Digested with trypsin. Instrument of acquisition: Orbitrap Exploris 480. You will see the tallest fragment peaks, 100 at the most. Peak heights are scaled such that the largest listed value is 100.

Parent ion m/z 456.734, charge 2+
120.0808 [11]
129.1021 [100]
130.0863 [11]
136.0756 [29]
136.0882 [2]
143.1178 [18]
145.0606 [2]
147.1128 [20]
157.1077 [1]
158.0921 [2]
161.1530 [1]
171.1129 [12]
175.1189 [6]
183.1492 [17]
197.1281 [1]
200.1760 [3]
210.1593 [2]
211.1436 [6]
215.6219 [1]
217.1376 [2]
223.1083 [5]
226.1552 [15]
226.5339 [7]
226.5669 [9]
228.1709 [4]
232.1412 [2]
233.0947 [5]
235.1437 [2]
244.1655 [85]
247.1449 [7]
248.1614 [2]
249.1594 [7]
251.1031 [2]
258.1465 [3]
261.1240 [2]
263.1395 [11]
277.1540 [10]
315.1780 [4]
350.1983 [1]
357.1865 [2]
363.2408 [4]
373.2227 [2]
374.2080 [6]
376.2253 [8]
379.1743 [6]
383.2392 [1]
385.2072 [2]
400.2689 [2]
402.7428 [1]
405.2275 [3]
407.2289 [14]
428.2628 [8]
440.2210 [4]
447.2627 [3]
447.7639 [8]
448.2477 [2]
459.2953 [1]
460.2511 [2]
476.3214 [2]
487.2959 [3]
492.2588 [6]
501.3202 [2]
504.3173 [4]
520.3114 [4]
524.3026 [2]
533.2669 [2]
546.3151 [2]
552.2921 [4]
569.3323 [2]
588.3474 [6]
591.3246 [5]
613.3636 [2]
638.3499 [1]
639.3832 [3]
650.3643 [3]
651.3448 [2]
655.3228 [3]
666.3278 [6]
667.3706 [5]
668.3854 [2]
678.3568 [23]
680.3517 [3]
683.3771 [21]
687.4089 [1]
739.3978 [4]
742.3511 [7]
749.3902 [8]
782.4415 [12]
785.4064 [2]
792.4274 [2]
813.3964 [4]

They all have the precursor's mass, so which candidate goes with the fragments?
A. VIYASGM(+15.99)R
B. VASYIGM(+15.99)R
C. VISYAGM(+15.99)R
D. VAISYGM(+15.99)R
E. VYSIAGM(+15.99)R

B, that is, VASYIGM(+15.99)R. Matched b and y fragment ions: 6 for A, 9 for B, 4 for C, 6 for D and 5 for E.

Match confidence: confident
Peak assignments: {"136.08": "imm(Y)", "143.12": "a2", "157.11": "y1-H2O", "158.09": "y1-NH3", "171.11": "b2", "175.12": "y1", "258.15": "b3", "315.18": "y3-CH4SO", "379.17": "y3", "428.26": "y4-CH4SO", "492.26": "y4", "591.32": "b6", "655.32": "y5", "678.36": "y6-CH4SO", "742.35": "y6", "749.39": "y7-CH4SO", "813.40": "y7"}
Probably co-isolated: KVYLYPK/2 at m/z 455.77, with y1 147.11, b2 228.17, y2 244.17, y3 407.23, b4 504.32, y4 520.31, y5 683.38, y6 782.44